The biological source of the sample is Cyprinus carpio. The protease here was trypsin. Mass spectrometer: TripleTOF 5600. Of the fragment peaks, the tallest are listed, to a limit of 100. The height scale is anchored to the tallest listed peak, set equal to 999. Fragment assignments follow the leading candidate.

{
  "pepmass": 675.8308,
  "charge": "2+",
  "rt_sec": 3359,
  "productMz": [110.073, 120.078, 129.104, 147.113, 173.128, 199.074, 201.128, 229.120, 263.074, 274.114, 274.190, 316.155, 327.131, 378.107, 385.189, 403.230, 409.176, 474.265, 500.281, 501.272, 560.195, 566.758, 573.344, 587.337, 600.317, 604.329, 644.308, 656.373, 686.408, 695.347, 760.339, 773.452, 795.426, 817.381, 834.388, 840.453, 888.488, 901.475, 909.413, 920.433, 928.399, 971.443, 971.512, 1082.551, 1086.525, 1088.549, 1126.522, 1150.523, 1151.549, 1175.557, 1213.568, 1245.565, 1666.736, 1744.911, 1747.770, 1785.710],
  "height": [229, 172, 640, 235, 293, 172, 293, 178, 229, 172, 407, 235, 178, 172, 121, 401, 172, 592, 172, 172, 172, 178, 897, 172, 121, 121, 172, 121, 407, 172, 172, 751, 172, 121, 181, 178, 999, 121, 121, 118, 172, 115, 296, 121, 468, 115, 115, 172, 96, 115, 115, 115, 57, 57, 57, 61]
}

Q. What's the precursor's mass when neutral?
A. Taking the proton mass 1.00728 off the m/z and then multiplying by 2 gives 1349.647 Da.

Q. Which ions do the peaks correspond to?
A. 274.190 = y2 +VR; 403.230 = y3 +E; 474.265 = y4 +A; 573.344 = y5 +V; 686.408 = y6 +I; 773.452 = y7 +S; 888.488 = y8 +D; 1150.523 = y10 +DM(ox); 316.155 = b3 +SLD; 971.512 = y9-CH4SO; 566.758 = y10-H2O++; 560.195 = b5-H2O; 173.128 = a2; 229.120 = internal LD

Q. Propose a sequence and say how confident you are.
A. SLDM(ox)DSIVAEVR - 0.99

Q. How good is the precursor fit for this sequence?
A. The theoretical m/z is 675.8321, which gives an error of -1.9 ppm.

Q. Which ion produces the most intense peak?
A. Ion y8 is the peak at m/z 888.488: the last 8 residues (DSIVAEVR), charge 1+.

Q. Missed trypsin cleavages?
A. Zero.

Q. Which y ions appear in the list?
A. y2, y3, y4, y5, y6, y7, y8 and y10.